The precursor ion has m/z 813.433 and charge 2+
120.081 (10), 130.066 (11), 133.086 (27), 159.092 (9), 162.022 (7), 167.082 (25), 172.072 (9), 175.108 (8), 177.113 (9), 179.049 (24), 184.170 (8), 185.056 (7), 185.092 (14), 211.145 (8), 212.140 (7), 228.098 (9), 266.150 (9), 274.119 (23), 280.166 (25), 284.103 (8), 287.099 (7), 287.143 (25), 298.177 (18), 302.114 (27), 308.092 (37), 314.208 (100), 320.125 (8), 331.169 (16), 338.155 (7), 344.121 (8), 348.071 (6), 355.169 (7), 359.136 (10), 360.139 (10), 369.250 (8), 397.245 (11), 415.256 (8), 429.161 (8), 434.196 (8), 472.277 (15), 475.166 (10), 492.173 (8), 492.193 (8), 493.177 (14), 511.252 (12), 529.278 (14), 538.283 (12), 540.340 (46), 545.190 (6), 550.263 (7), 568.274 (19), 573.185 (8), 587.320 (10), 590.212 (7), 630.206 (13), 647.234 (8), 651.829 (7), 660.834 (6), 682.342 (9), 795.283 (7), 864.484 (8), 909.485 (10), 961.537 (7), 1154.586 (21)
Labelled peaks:
175.11 y2
472.28 y5
864.48 y9
961.54 y10
511.25 b6
568.27 b7
1154.59 b13
228.10 b3-H2O
550.26 b7-H2O
Possible sequences:
1. ASSPPAGPPPPPTPSLVG | 0.90
Modified residues: none; Elemental formula: C74H116N18O23; Theoretical neutral mass: 1624.8461 Da; Bond coverage: 6 of 17; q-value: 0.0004; Source protein: Mitochondrial import receptor subunit TOM40 homolog (Tomm40, Q9QYA2); Taxon: Mus musculus; Residues whose order the peaks leave open: A1-A6, P10-T13, P14-L16, V17-G18

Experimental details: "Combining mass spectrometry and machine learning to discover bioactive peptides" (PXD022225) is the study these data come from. Sample from Mus musculus. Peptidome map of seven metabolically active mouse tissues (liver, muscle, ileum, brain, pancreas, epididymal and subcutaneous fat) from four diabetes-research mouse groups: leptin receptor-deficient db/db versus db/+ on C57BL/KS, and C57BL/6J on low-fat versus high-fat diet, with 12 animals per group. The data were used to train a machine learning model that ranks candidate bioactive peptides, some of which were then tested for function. Heat-stabilized tissue extracted with 0.5% acetic acid or 6 M urea, 10 kDa MWCO filtration, C8 StageTips, no reduction/alkylation; nano-LC C18 160 min gradient on Q Exactive/QE HF, top6 HCD DDA. Undigested sample; no protease applied. Fragmentation by HCD.